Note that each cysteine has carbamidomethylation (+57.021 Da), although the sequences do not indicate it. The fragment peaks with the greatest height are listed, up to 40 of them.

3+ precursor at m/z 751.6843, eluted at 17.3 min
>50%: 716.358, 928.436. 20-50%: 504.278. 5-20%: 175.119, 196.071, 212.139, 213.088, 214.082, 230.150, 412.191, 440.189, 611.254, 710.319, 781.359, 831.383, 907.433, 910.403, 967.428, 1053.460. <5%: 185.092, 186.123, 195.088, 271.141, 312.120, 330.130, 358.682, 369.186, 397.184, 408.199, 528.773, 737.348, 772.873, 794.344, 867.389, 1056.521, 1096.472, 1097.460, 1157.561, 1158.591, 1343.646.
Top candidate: (+43.01)-TSAHGNVAEGETKPDPDVTER
Match confidence: 0.99
Modified residues: carbamylation on the N-terminus; Precursor mass error: +0.2 ppm; Explained intensity: 86%; Bond coverage: 13 of 20; Taxon: Homo sapiens; Observed mass: 2252.031 Da
Ions assigned:
175.12 y1
185.09 internal PD-28
195.09 internal HG
212.14 internal TK-18
213.09 internal PD
214.08 b2-18
230.15 internal TK
271.14 internal GNV
358.68 y6^2+
408.20 internal HGNV
412.19 a4
440.19 b4
504.28 y4
528.77 y9^2+
611.25 b6
710.32 b7
716.36 y6
781.36 b8
831.38 y7
907.43 y17^2+
910.40 b9
928.44 y8
967.43 b10
1096.47 b11
1343.65 y12

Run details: The origin of the sample is Homo sapiens. Ions fragmented via HCD.